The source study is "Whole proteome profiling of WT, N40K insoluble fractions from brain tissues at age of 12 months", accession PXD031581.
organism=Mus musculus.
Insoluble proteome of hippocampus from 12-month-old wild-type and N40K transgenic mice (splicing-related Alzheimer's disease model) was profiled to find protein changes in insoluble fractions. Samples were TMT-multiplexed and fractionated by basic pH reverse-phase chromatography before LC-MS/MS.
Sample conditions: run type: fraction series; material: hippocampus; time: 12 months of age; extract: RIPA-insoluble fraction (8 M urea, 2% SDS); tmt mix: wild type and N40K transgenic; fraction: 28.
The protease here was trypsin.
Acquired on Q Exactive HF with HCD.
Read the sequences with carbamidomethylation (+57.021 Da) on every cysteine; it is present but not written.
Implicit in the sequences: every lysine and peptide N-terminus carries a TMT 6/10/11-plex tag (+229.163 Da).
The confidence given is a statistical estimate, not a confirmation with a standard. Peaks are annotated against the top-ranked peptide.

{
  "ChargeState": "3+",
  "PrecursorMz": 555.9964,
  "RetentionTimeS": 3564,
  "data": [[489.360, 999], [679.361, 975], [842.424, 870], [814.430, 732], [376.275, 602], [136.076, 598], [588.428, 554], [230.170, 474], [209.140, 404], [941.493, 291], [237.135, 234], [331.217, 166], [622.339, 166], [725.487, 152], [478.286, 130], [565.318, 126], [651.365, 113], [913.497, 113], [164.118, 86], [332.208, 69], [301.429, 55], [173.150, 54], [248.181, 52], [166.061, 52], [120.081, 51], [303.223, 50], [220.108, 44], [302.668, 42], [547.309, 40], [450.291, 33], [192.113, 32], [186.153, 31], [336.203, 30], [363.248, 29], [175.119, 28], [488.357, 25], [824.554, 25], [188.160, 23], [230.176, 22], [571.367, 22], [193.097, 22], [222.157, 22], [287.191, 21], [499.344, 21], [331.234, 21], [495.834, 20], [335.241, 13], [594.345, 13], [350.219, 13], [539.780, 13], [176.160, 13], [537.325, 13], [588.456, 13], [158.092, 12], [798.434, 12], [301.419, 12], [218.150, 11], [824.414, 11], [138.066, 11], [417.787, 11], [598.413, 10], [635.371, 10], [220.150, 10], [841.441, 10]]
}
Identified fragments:
m/z 376.275: y(1)
m/z 489.360: y(2)
m/z 588.428: y(3)
m/z 725.487: y(4)
m/z 363.248: y(4)^2+
m/z 824.554: y(5)
m/z 331.217: b(1)
m/z 478.286: b(2)
m/z 565.318: b(3)
m/z 622.339: b(4)
m/z 679.361: b(5)
m/z 842.424: b(6)
m/z 941.493: b(7)
m/z 539.780: b(8)^2+
m/z 547.309: b(3)-H2O
m/z 824.414: b(6)-H2O
m/z 303.223: a(1)
m/z 450.291: a(2)
m/z 537.325: a(3)
m/z 594.345: a(4)
m/z 651.365: a(5)
m/z 814.430: a(6)
m/z 913.497: a(7)
m/z 209.140: internal-VH-CO
m/z 237.135: internal-VH
m/z 336.203: internal-VHV
m/z 350.219: internal-HVL
m/z 120.081: immonium F
m/z 136.076: immonium Y
m/z 230.170: tag ion
Suggested sequence: TFSGGYVHVLK (prob. 99%)
Modified residues: only the fixed ones
Monoisotopic mass: 1664.9656 Da
Precursor mass error: +1.1 ppm
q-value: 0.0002
Source protein: Spermatogenesis-associated protein 2-like protein (Spata2l, Q8BNN1)
Organism: Mus musculus
Neutral mass: 1664.967 Da
Residues whose order the peaks leave open: none